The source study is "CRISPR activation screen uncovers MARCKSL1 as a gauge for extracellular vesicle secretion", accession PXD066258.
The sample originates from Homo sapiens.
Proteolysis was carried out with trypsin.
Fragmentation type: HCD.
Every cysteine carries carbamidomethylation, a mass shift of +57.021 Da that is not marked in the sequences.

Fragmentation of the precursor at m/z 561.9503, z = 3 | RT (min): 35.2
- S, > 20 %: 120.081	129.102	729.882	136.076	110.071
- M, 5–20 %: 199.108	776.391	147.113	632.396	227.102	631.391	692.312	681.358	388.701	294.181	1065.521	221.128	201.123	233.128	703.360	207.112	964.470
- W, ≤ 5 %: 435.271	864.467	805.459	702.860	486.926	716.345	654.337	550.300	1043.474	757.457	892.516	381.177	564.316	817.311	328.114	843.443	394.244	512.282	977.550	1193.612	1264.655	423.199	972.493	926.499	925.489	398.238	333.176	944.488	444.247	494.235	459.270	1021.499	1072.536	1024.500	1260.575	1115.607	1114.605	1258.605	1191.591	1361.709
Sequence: NQHLVQTSWVASEGK
Probability: 99%
Alternative assignments: none
Theoretical neutral mass: 1682.8376 Da; Precursor error: -5.1 ppm; Backbone bonds with an ion: 7 of 14; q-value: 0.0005; Source protein: Isoform 5 of Cyclin-L2 (CCNL2, Q96S94-5); Residues whose order the peaks leave open: N1-L4, V5-Q6, T7-S8, W9-V10, E13-G14
What each peak is:
  110.071 imm. H
  129.102 y(1)-H2O
  147.113 y(1)
  333.176 y(3)
  388.701 y(7)^2
  703.360 b(6)-NH3
  776.391 y(7)
  964.470 y(9)
  1191.591 y(11)
  1193.612 b(10)
  1264.655 b(11)